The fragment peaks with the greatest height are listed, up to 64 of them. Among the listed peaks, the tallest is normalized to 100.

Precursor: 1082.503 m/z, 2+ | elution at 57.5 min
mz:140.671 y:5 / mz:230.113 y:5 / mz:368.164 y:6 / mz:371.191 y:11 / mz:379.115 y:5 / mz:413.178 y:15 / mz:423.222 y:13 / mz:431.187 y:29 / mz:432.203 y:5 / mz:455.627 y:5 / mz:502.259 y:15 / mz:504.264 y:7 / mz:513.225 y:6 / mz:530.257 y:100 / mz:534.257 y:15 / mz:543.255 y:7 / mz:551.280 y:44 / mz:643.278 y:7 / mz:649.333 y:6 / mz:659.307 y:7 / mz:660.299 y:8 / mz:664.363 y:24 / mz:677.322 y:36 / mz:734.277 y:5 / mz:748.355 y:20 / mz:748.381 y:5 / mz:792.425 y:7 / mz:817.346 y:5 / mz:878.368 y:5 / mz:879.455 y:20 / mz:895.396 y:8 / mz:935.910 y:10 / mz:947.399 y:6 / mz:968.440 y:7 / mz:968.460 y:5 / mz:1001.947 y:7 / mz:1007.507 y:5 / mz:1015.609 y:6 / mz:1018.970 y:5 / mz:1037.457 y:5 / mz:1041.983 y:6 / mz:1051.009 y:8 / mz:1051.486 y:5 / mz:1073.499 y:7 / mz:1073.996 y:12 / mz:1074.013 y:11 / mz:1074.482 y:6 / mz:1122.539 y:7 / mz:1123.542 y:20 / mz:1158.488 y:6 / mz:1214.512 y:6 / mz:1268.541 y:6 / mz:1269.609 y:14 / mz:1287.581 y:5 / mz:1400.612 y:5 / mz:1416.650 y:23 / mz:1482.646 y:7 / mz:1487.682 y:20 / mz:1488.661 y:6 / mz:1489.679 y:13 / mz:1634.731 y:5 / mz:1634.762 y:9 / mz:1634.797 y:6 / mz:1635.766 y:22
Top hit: [Carbamidomethyl]-ATSNVFAM[Oxidation]FDQSQIQEFK (medium)
Measured neutral mass: 2162.991 Da
Annotated peaks:
mz:140.671 y:5 assignment:n/a / mz:230.113 y:5 assignment:b2 / mz:368.164 y:6 assignment:n/a / mz:371.191 y:11 assignment:IQE internal / mz:379.115 y:5 assignment:n/a / mz:413.178 y:15 assignment:b4-H2O / mz:423.222 y:13 assignment:y3 / mz:431.187 y:29 assignment:b4 / mz:432.203 y:5 assignment:n/a / mz:455.627 y:5 assignment:n/a / mz:502.259 y:15 assignment:a5 / mz:504.264 y:7 assignment:n/a / mz:513.225 y:6 assignment:b5-NH3 / mz:530.257 y:100 assignment:b5 / mz:534.257 y:15 assignment:y4-NH3 / mz:543.255 y:7 assignment:n/a / mz:551.280 y:44 assignment:y4 / mz:643.278 y:7 assignment:n/a / mz:649.333 y:6 assignment:a6 / mz:659.307 y:7 assignment:b6-H2O / mz:660.299 y:8 assignment:b6-NH3 / mz:664.363 y:24 assignment:y5 / mz:677.322 y:36 assignment:b6 / mz:734.277 y:5 assignment:n/a / mz:748.355 y:20 assignment:b7 / mz:748.381 y:5 assignment:n/a / mz:792.425 y:7 assignment:y6 / mz:817.346 y:5 assignment:n/a / mz:878.368 y:5 assignment:b8-NH3 / mz:879.455 y:20 assignment:y7 / mz:895.396 y:8 assignment:b8 / mz:935.910 y:10 assignment:n/a / mz:947.399 y:6 assignment:n/a / mz:968.440 y:7 assignment:n/a / mz:968.460 y:5 assignment:n/a / mz:1001.947 y:7 assignment:n/a / mz:1007.507 y:5 assignment:y8 / mz:1015.609 y:6 assignment:n/a / mz:1018.970 y:5 assignment:n/a / mz:1037.457 y:5 assignment:n/a / mz:1041.983 y:6 assignment:n/a / mz:1051.009 y:8 assignment:n/a / mz:1051.486 y:5 assignment:n/a / mz:1073.499 y:7 assignment:precursor-H2O++ / mz:1073.996 y:12 assignment:precursor-NH3++ / mz:1074.013 y:11 assignment:n/a / mz:1074.482 y:6 assignment:n/a / mz:1122.539 y:7 assignment:y9 / mz:1123.542 y:20 assignment:n/a / mz:1158.488 y:6 assignment:n/a / mz:1214.512 y:6 assignment:n/a / mz:1268.541 y:6 assignment:n/a / mz:1269.609 y:14 assignment:y10 / mz:1287.581 y:5 assignment:n/a / mz:1400.612 y:5 assignment:n/a / mz:1416.650 y:23 assignment:y11 / mz:1482.646 y:7 assignment:n/a / mz:1487.682 y:20 assignment:y12 / mz:1488.661 y:6 assignment:n/a / mz:1489.679 y:13 assignment:n/a / mz:1634.731 y:5 assignment:n/a / mz:1634.762 y:9 assignment:y13 / mz:1634.797 y:6 assignment:n/a / mz:1635.766 y:22 assignment:n/a

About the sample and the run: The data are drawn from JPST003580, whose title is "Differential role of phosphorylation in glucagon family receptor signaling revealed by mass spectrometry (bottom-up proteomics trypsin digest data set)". The sample originates from Homo sapiens. Recorded for this sample: strain: FreeStyle 293-F; material: cells; treatment: glucagon (1-29); dose: 1 µM; time: 10 min. The protease here was trypsin.